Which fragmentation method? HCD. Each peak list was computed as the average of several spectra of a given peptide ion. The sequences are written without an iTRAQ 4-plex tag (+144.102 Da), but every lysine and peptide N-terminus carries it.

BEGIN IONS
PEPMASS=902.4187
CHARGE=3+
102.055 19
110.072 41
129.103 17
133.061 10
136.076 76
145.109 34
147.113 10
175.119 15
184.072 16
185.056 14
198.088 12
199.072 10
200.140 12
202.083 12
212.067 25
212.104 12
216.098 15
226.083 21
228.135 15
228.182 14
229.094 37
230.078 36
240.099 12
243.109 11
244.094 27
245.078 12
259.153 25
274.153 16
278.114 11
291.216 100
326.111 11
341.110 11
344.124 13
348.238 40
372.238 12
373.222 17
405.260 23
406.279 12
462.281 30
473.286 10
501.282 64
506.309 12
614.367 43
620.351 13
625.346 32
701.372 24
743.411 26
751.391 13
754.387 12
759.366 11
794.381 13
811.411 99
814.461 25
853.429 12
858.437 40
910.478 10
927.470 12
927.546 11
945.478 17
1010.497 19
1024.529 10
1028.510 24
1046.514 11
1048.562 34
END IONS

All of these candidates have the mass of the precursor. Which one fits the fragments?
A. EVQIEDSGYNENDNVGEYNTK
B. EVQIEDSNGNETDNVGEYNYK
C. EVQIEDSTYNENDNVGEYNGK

C
b and y ion matches: 9 for A, 8 for B and 16 for C.

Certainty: 99%
Annotated peaks: 291.216 (y1), 811.411 (y6), 136.076 (immonium Y), 501.282 (b3), 614.367 (b4), 858.437 (b6), 348.238 (y2), 230.078 (internal-ND), 145.109 (whole tag), 625.346 (y4), 462.281 (y3), 244.094 (internal-NE), 743.411 (b5), 1028.510 (b8-H2O), 226.083 (internal-NE-H2O), 102.055 (immonium E), 373.222 (b2), 945.478 (b7), 274.153 (b1), 228.135 (internal-VQ), 216.098 (internal-NE-CO), 344.124 (internal-NDN), 794.381 (y6-NH3), 754.387 (y5), 245.078 (internal-ED), 200.140 (internal-VQ-CO), 202.083 (internal-ND-CO), 278.114 (internal-YN), 1046.514 (b8), 910.478 (y7), 1024.529 (y8), 473.286 (a3)